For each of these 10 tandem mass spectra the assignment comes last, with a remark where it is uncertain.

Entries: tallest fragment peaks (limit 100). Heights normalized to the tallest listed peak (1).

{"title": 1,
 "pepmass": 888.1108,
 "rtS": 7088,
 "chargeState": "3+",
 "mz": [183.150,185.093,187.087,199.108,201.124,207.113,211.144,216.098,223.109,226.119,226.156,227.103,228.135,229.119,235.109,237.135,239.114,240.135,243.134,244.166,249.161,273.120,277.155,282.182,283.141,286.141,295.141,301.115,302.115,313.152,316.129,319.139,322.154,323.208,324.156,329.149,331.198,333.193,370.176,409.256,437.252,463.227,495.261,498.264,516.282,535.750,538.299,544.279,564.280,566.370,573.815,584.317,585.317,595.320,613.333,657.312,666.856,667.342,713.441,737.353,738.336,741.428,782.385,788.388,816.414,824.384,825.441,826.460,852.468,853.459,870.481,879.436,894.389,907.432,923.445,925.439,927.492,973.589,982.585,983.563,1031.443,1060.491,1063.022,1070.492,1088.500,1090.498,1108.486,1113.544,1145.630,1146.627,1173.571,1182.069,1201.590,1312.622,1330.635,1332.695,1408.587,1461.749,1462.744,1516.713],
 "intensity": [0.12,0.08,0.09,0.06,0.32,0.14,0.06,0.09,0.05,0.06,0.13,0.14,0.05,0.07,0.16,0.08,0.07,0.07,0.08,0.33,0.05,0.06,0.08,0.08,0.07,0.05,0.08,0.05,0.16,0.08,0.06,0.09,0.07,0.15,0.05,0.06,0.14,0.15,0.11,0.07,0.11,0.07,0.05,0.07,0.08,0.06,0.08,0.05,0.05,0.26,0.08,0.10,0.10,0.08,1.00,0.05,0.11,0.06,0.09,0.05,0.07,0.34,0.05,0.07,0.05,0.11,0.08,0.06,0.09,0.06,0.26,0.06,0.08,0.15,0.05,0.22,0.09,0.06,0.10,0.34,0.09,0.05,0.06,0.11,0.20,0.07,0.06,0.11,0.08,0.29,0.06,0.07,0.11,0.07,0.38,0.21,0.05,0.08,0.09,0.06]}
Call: no confident match

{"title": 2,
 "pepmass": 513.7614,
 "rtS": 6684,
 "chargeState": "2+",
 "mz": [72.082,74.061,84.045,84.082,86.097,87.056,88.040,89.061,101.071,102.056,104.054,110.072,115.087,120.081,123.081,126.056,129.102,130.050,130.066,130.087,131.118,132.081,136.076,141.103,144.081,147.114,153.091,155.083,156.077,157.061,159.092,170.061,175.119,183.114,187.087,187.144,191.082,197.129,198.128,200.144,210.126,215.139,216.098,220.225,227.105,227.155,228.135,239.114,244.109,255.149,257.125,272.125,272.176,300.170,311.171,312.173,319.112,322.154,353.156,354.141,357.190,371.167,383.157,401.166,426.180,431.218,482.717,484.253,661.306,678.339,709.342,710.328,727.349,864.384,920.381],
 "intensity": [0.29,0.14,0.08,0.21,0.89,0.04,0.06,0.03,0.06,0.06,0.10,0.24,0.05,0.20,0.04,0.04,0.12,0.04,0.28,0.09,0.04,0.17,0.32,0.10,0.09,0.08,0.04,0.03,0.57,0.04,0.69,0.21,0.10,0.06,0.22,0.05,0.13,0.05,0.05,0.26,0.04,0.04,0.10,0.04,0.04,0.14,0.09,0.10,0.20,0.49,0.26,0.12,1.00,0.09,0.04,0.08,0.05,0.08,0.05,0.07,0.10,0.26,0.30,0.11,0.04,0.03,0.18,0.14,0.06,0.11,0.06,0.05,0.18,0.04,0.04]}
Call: WIGWINTH
ID confidence: secure
Close rivals: none in contention
Precursor mass error: -0.1 ppm; Bonds covered: 6 of 7; Peptide ends: one end was not made by the enzyme
Marked peaks: 156.077 y1; 257.125 y2; 371.167 y3; 484.253 y4; 727.349 y6; 300.170 b2; 357.190 b3; 239.114 y2-H2O; 353.156 y3-H2O; 354.141 y3-NH3; 709.342 y6-H2O; 710.328 y6-NH3; 272.176 a2; 216.098 internal NT; 228.135 internal IN; 244.109 internal GW; 74.061 Imm-T; 86.097 Imm-L/I; 87.056 Imm-N; 110.072 Imm-H; 159.092 Imm-W

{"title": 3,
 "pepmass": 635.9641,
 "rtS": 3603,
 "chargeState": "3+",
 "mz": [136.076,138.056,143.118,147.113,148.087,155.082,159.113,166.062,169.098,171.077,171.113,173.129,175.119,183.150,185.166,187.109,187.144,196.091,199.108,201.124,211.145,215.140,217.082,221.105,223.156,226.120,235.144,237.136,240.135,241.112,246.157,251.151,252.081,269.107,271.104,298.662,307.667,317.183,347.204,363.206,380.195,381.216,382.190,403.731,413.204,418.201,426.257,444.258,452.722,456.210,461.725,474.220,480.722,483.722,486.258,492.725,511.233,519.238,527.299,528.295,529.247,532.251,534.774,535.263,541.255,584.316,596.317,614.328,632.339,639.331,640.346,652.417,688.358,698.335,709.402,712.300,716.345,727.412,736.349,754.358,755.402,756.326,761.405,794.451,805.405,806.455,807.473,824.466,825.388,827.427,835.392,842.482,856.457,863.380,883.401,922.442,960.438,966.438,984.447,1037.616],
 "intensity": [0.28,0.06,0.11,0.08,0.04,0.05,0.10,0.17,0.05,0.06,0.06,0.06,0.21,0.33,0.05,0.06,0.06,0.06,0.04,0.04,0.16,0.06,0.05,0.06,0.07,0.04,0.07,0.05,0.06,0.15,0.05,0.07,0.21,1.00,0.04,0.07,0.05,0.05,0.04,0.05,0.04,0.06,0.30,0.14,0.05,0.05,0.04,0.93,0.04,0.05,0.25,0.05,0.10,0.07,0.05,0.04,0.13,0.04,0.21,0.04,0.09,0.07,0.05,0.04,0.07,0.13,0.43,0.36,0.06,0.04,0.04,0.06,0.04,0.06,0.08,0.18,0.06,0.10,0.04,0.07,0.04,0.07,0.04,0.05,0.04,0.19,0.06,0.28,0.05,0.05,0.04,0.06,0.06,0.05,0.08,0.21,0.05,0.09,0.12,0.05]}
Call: MHIEKDETPLST(ph)PTAR
ID confidence: probable
Close rivals: none in contention
Precursor mass error: +0.1 ppm; Bonds covered: 13 of 15; Species: Homo sapiens
Marked peaks: 175.119 y1; 246.157 y2; 347.204 y3; 444.258 y4; 712.300 y6; 825.388 y7; 922.442 y8; 461.725 y8++; 698.335 y12++; 269.107 b2; 382.190 b3; 511.233 b4; 639.331 b5; 754.358 b6; 883.401 b7; 984.447 b8; 492.725 b8++; 541.255 b9++; 527.299 y5-H3PO4; 614.328 y6-H3PO4; 307.667 y6-H3PO4++; 727.412 y7-H3PO4; 824.466 y8-H3PO4; 452.722 y8-H2O++; 736.349 b6-H2O; 966.438 b8-H2O; 483.722 b8-H2O++; 532.251 b9-H2O++; 241.112 a2; 171.113 internal TP-CO; 173.129 internal LS-CO; 183.150 internal PL-CO; 199.108 internal TP; 201.124 internal LS; 211.145 internal PL; 223.156 internal HI-CO; 251.151 internal HI; 380.195 internal HIE; 474.220 internal KDET; 486.258 internal IEKD

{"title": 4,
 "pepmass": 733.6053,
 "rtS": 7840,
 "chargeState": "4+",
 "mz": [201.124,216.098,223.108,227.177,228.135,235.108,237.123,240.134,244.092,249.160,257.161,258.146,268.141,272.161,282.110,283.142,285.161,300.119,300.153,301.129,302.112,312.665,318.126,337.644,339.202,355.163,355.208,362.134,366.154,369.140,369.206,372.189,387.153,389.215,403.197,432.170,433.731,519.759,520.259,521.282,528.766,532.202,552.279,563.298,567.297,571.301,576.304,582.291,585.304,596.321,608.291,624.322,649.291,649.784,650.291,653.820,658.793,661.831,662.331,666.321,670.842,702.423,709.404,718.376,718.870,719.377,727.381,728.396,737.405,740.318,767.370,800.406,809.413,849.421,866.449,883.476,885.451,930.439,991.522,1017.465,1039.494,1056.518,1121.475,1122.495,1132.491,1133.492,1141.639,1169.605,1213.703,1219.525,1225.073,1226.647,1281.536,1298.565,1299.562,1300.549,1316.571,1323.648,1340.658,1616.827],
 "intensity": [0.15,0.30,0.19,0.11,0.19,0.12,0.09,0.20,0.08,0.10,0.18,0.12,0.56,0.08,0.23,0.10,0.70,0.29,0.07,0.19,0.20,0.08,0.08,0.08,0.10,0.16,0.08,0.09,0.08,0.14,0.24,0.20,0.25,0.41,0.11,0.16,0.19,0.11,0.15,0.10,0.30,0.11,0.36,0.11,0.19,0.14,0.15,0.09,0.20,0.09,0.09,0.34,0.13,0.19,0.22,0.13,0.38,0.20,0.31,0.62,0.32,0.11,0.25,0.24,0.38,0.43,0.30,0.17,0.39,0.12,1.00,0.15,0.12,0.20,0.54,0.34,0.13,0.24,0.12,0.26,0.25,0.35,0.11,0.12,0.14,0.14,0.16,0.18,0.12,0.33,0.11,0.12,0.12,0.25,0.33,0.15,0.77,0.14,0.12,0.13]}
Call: QRPGQGLEWIGNIYPSDSYTNYNQK via the M+3 peak
ID confidence: secure
Close rivals: none in contention
Bonds covered: 14 of 24
Marked peaks: 389.215 y3; 552.279 y4; 666.321 y5; 767.370 y6; 930.439 y7; 1017.465 y8; 1132.491 y9; 1219.525 y10; 1316.571 y11; 658.793 y11++; 740.318 y12++; 567.297 b5; 624.322 b6; 312.665 b6++; 737.405 b7; 369.206 b7++; 866.449 b8; 433.731 b8++; 257.161 y2-H2O; 258.146 y2-NH3; 372.189 y3-NH3; 649.291 y5-NH3; 1298.565 y11-H2O; 1299.562 y11-NH3; 649.784 y11-H2O++; 268.141 b2-NH3; 849.421 b8-NH3; 216.098 internal TN; 228.135 internal NI; 282.110 internal PSD-H2O; 283.142 internal PGQ; 300.119 internal PSD; 300.153 internal GLE; 387.153 internal PSDS; 582.291 internal PGQGLE; 650.291 y11-H2O++ M+1; 1133.492 y9 M+1

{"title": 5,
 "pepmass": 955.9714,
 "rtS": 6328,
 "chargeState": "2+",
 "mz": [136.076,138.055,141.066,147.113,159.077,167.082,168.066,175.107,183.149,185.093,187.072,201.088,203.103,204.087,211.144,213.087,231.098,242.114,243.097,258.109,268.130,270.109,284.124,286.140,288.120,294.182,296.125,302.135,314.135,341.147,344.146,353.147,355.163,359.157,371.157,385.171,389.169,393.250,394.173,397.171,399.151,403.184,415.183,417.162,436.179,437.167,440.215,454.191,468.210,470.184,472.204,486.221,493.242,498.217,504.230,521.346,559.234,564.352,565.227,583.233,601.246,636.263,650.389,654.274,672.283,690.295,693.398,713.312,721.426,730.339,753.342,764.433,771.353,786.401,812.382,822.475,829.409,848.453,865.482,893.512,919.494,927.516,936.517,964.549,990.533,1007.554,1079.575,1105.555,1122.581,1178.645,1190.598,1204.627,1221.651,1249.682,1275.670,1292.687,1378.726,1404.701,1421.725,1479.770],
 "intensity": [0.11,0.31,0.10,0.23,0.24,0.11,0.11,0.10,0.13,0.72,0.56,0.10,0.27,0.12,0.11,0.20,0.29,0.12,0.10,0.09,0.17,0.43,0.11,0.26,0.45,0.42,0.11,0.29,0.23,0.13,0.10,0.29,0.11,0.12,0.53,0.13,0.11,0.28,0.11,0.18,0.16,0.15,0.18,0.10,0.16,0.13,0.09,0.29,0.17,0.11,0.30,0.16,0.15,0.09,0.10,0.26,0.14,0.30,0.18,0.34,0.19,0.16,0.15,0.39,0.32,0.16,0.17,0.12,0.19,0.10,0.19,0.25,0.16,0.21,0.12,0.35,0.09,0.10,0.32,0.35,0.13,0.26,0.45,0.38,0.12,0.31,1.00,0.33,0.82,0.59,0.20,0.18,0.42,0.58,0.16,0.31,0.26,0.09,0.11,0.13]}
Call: GETTTEAVDAATAEK(carb)VFK
ID confidence: probable
Close rivals: none in contention
Precursor mass error: +0.7 ppm; Bonds covered: 16 of 17; Species: Streptococcus sp.
Marked peaks: 147.113 y1; 294.182 y2; 393.250 y3; 564.352 y4; 693.398 y5; 764.433 y6; 865.482 y7; 936.517 y8; 1007.554 y9; 1122.581 y10; 1221.651 y11; 1292.687 y12; 1421.725 y13; 187.072 b2; 288.120 b3; 389.169 b4; 690.295 b7; 848.453 y7-NH3; 919.494 y8-NH3; 990.533 y9-NH3; 1105.555 y10-NH3; 1204.627 y11-NH3; 1275.670 y12-NH3; 1404.701 y13-NH3; 270.109 b3-H2O; 371.157 b4-H2O; 472.204 b5-H2O; 601.246 b6-H2O; 672.283 b7-H2O; 771.353 b8-H2O; 159.077 a2; 258.109 internal DAA; 284.124 internal TEA-H2O; 286.140 internal AVD; 302.135 internal TEA; 359.157 internal DAAT; 403.184 internal TTEA; 415.183 internal EAVD

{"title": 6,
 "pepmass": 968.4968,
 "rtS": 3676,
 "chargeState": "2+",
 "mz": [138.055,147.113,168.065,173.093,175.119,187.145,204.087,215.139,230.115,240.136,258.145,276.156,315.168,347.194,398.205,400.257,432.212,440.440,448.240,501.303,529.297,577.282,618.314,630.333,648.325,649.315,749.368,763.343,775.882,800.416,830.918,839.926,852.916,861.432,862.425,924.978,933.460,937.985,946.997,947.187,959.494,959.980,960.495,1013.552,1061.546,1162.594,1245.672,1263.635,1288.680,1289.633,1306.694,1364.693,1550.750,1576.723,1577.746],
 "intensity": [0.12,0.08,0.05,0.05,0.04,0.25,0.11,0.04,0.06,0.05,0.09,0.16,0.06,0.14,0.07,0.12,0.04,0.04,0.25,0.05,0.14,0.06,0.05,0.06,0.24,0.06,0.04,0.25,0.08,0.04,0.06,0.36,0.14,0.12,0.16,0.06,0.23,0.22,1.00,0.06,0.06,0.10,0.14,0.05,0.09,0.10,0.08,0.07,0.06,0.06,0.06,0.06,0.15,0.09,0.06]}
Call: TLK(carb)GETTTKAVDAETAEK
ID confidence: favoured
Close rivals: (carb)-TLKGETTTKAVDAETAEK - outside chance
These differ only in where the modification sits.
Species: Streptococcus sp.
Marked peaks, assuming the first: 147.113 y1; 276.156 y2; 347.194 y3; 448.240 y4; 577.282 y5; 648.325 y6; 763.343 y7; 862.425 y8; 933.460 y9; 1061.546 y10; 1162.594 y11; 1263.635 y12; 1364.693 y13; 1550.750 y15; 775.882 y15++; 861.432 y16++; 215.139 b2; 1288.680 b12; 830.918 b16++; 258.145 y2-H2O; 852.916 y16-NH3++; 187.145 a2; 959.494 parent-H2O++; 959.980 parent-NH3++; 173.093 internal TA; 400.257 internal TKAV

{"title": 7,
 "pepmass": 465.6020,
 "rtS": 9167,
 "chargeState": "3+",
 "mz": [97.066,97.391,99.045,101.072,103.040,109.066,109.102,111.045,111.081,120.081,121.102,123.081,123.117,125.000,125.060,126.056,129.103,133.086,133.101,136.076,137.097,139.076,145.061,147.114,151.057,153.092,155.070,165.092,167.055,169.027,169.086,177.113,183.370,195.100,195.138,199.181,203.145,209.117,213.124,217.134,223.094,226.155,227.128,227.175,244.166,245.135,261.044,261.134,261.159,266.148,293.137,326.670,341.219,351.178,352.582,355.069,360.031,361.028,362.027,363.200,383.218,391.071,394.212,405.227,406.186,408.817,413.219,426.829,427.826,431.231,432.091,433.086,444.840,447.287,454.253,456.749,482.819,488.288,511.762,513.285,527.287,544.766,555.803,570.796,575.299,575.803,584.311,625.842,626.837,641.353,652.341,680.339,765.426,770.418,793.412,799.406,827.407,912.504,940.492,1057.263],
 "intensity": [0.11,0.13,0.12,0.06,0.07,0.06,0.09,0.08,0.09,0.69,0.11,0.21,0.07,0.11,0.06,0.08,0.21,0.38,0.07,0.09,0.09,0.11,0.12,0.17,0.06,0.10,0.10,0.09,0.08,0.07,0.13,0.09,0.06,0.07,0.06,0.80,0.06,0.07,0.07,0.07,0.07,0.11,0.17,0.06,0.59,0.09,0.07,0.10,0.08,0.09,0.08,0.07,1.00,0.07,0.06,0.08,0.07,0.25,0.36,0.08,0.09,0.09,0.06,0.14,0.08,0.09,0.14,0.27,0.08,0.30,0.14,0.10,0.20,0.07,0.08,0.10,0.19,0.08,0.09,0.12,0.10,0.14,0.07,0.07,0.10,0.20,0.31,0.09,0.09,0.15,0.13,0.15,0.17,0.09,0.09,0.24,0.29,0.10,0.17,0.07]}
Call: DYTALTKFLPPK via the M+1 peak
ID confidence: outside chance
Close rivals: ILYEDPLPPIPK - outside chance
Another sequence also explains some of the peaks.
Marked peaks, assuming the first: 147.114 y1; 244.166 y2; 341.219 y3; 793.412 b7; 527.287 b9++; 129.103 y1-H2O; 226.155 y2-H2O; 120.081 Imm-F; 136.076 Imm-Y

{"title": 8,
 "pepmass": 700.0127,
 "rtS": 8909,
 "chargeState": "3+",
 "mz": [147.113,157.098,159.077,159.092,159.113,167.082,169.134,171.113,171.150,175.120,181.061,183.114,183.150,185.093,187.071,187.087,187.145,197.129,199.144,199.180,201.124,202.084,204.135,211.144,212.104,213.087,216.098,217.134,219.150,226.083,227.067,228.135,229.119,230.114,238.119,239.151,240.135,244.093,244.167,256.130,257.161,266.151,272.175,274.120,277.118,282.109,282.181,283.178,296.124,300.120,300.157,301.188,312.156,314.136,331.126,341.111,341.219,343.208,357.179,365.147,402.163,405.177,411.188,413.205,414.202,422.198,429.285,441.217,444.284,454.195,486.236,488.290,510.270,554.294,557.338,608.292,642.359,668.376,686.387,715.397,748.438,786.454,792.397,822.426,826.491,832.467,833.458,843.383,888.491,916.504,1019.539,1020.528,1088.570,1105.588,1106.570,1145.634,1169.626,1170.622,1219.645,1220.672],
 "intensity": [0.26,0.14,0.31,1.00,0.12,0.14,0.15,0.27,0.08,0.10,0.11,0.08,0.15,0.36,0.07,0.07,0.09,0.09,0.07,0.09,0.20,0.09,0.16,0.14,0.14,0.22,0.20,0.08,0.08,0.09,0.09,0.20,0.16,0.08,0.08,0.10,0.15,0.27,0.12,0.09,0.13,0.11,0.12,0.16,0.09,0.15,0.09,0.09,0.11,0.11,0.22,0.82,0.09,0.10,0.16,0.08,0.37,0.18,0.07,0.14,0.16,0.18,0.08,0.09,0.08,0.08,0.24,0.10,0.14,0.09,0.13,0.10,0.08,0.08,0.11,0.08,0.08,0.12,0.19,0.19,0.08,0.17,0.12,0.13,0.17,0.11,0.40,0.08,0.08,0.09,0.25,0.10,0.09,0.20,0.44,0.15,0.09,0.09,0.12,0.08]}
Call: ASQDINSYLSWFQ(deam)QKPGK
ID confidence: probable
Close rivals: ASQDINSYLSWFQQ(deam)KPGK - outside chance
These differ only in where the modification sits.
Precursor mass error: -0.2 ppm; Bonds covered: 13 of 17
Marked peaks, assuming the first: 147.113 y1; 204.135 y2; 301.188 y3; 429.285 y4; 557.338 y5; 686.387 y6; 833.458 y7; 1019.539 y8; 510.270 y8++; 1106.570 y9; 1219.645 y10; 792.397 y13++; 159.077 b2; 402.163 b4; 283.178 y3-H2O; 1088.570 y9-H2O; 331.126 internal SQD; 357.179 internal QDI; 365.147 internal NSY; 405.177 internal FQ(deam)Q; 159.092 Imm-W

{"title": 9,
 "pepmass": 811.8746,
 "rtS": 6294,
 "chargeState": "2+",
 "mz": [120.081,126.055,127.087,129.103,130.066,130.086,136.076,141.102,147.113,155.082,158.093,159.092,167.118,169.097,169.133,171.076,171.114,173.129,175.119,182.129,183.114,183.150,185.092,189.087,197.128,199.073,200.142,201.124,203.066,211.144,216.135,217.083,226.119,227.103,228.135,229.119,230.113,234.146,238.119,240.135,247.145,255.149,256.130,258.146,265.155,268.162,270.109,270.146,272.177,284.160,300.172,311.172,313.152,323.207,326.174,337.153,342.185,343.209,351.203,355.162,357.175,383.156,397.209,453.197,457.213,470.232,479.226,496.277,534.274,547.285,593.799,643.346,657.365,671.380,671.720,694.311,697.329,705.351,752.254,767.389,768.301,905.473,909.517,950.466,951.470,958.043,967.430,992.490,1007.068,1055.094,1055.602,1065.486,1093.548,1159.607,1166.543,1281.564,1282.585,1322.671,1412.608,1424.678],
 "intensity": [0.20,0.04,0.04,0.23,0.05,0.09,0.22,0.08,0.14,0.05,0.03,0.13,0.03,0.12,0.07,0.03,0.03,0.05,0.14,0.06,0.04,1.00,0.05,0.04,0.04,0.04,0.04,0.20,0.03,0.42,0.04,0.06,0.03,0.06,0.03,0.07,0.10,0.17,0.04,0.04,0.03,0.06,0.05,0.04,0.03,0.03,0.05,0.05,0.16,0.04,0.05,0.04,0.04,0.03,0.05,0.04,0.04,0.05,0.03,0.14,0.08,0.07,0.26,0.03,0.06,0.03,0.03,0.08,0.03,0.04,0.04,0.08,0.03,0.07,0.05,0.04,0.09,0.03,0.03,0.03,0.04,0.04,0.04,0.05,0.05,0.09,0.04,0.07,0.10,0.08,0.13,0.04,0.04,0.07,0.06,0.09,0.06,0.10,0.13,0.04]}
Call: PIMDTDGSYFVYSK
ID confidence: secure
Close rivals: none in contention
Precursor mass error: +0.8 ppm; Bonds covered: 10 of 13; Peptide ends: one end was not made by the enzyme
Marked peaks: 147.113 y1; 234.146 y2; 397.209 y3; 496.277 y4; 643.346 y5; 950.466 y8; 1065.486 y9; 1166.543 y10; 1281.564 y11; 1412.608 y12; 211.144 b2; 342.185 b3; 457.213 b4; 129.103 y1-H2O; 130.086 y1-NH3; 216.135 y2-H2O; 183.150 a2; 120.081 Imm-F; 136.076 Imm-Y; 951.470 y8 M+1

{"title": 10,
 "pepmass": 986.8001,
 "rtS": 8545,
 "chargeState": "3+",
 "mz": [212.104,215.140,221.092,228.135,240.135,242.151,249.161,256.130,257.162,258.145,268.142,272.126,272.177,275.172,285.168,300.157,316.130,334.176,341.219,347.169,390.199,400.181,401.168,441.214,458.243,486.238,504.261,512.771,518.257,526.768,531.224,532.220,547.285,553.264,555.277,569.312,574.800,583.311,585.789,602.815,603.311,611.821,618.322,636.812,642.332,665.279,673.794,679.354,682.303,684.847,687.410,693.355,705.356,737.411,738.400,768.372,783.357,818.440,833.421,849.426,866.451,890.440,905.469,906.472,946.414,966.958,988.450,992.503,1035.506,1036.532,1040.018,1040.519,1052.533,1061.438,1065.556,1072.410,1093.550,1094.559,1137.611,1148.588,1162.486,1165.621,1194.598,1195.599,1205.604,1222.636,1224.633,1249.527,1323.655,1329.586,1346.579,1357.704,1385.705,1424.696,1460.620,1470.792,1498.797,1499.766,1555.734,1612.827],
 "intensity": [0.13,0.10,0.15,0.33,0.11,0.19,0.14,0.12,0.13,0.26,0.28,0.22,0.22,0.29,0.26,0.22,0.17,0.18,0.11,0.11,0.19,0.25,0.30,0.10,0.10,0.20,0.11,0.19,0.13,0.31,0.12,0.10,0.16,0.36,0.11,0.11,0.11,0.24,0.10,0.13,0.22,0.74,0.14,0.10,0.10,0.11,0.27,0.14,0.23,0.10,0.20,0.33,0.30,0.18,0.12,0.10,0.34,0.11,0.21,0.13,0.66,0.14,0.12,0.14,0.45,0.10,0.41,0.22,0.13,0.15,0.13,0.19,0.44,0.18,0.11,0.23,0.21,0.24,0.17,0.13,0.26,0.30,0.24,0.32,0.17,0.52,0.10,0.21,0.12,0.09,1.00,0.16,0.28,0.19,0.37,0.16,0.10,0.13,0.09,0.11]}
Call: QRPGQGLEWIGNIYPSD(cam)SYTSYNQK
ID confidence: outside chance
Close rivals: none in contention
Marked peaks: 275.172 y2; 1162.486 y9; 1249.527 y10; 1346.579 y11; 673.794 y11++; 285.168 b2; 737.411 b7; 866.451 b8; 1052.533 b9; 526.768 b9++; 1165.621 b10; 583.311 b10++; 1222.636 b11; 611.821 b11++; 1612.827 b14; 257.162 y2-H2O; 258.145 y2-NH3; 665.279 y11-NH3++; 268.142 b2-NH3; 849.426 b8-NH3; 1035.506 b9-NH3; 518.257 b9-NH3++; 1148.588 b10-NH3; 574.800 b10-NH3++; 1205.604 b11-NH3; 602.815 b11-H2O++; 603.311 b11-NH3++; 890.440 b16-NH3++; 300.157 internal GLE; 486.238 internal GLEW

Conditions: Protease for the digest: trypsin. Instrument = Q Exactive HF; fragmentation = HCD.